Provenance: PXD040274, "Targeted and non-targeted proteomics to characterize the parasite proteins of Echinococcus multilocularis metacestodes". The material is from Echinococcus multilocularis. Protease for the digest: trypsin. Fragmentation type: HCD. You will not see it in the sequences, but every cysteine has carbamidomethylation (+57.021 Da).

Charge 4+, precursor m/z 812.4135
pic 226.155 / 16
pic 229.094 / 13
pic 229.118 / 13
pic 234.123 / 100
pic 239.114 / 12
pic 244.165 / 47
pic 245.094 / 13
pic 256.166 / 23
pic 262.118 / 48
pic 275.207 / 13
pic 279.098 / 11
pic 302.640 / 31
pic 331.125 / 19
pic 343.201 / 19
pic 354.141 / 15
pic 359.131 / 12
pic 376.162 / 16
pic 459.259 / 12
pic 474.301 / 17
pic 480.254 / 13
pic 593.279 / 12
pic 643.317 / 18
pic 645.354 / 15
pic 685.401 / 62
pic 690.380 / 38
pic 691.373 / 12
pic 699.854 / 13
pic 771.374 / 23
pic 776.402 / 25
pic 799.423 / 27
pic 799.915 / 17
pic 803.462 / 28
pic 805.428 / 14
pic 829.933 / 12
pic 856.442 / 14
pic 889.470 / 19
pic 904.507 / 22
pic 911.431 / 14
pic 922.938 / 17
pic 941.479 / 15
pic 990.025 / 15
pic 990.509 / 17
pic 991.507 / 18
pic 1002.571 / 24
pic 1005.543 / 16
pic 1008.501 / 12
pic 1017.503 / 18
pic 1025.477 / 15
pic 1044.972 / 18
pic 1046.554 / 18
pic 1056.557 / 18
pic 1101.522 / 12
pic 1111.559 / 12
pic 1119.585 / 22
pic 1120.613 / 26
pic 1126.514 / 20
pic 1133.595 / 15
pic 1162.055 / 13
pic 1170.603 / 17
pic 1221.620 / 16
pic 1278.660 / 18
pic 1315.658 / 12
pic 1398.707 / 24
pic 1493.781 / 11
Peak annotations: [(480.254, "y4"), (643.317, "y5"), (771.374, "y6"), (941.479, "y8"), (239.114, "b2"), (354.141, "b3"), (776.402, "y14-NH3 2+")]
Likeliest peptide: THDLPATTYMAPHIELALGLCGIQYFTGR (fairly confident, 90%)
Modifications: only the fixed ones | Precursor mass error: +7.6 ppm | Matched intensity: 9% | Bond coverage: 6 of 28 | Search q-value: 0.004 | From protein: phosphoglucomutase (alpha-D-glucose-1,6-bisphosphate-dependent) (EmuJ_000943900, A0A068YB15) | Protein positions: 542-570 | Protein's organism: Echinococcus multilocularis | Observed mass: 3245.625 Da | Residues whose order the peaks leave open: T1-H2, L4-C21, G22-I23, F26-R29